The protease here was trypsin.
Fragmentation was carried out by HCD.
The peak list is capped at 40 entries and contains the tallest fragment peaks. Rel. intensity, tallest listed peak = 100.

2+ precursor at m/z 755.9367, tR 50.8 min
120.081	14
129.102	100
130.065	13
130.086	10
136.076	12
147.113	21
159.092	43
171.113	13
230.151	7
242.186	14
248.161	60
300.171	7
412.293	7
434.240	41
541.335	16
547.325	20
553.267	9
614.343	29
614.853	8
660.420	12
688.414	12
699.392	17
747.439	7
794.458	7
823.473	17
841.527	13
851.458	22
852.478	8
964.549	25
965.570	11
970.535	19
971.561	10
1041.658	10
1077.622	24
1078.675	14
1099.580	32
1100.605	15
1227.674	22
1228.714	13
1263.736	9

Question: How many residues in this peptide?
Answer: The peptide has 12 residues.

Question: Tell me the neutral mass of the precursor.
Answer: The expression (m/z − 1.00728) × 2 evaluates to 1509.859 Da.

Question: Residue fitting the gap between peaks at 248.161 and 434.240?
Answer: The spacing of 186.079 matches tryptophan (W), whose residue mass is 186.079.

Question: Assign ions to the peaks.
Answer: 147.113 = y1; 248.161 = y2; 434.240 = y3; 547.325 = y4; 660.420 = y5; 823.473 = y6; 970.535 = y7; 1099.580 = y8; 1227.674 = y9; 614.343 = y9²⁺; 699.392 = y11²⁺; 171.113 = b2; 412.293 = b4; 541.335 = b5; 688.414 = b6; 851.458 = b7; 964.549 = b8; 1077.622 = b9; 129.102 = y1-H2O; 130.086 = y1-NH3; 230.151 = y2-H2O; 242.186 = internal LK; 300.171 = internal LW; 553.267 = internal EFYI; 120.081 = immonium F; 136.076 = immonium Y; 159.092 = immonium W

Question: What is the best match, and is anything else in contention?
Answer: {"LGLKEFYILWTK": "very high"}

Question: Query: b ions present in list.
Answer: b2, b4, b5, b6, b7, b8 and b9.

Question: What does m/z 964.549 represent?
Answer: The peak at m/z 964.549 is the ion b8, which here means the first 8 residues (LGLKEFYI), charge 1+.